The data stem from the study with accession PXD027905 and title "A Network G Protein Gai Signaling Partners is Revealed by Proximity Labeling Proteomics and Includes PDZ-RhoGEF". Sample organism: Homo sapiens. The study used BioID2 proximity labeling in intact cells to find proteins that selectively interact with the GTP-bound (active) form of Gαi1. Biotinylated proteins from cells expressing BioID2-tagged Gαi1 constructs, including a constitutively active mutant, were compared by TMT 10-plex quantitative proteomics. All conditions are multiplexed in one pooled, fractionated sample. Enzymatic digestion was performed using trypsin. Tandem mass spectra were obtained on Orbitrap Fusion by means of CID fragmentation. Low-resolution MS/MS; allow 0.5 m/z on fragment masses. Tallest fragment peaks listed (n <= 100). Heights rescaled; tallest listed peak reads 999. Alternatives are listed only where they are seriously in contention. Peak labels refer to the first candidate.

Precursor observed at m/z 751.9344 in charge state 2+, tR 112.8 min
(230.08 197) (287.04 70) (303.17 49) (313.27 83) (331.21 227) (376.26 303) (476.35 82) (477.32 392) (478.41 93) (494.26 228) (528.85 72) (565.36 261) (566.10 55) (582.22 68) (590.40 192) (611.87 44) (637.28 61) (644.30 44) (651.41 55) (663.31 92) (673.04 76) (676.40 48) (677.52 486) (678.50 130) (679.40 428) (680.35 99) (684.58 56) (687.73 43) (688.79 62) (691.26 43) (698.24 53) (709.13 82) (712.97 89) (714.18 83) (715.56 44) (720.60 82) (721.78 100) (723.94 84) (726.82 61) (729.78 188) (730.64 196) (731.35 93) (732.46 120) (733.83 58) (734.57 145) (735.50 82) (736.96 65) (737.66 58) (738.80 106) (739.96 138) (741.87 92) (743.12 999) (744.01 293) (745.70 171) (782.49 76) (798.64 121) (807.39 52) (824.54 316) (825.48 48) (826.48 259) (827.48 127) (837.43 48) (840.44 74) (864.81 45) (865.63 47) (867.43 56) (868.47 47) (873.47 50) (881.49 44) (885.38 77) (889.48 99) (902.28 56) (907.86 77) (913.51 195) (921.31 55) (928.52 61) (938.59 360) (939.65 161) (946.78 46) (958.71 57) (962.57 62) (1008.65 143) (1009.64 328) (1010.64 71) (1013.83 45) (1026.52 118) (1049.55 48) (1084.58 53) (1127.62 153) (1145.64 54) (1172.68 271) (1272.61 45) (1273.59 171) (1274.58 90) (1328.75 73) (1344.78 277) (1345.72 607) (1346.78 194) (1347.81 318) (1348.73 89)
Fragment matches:
mz,ion
303.17,a1
331.21,b1
376.26,y1
476.35,b2-H2O
477.32,y2
478.41,y2 iso1
494.26,b2
565.36,b3
590.40,y3
651.41,a4
677.52,y4
678.50,y4 iso1
679.40,b4
680.35,b4 iso1
743.12,prec-H2O++
824.54,y5
825.48,y5 iso1
826.48,b5
827.48,b5 iso1
913.51,b6
938.59,y6
939.65,y6 iso1
1008.65,b7-H2O
1009.64,y7
1010.64,y7 iso1
1026.52,b7
1127.62,b8
1172.68,y8
Putative peptide: [TMT6plex]-TYANFSITK[TMT6plex]
ID confidence: very high, 99%
Modified residues: a TMT 6/10/11-plex tag on the N-terminus and a TMT 6/10/11-plex tag on K9
Formula: C64[13C]8H113N13[15N]2O19
Theoretical neutral mass: 1501.8546 Da
Error: -0.3 ppm
Backbone bonds with an ion: 8 of 8
Source protein: Protein TASOR 2 (TASOR2, Q5VWN6)
Organism: Homo sapiens
Neutral mass: 1501.854 Da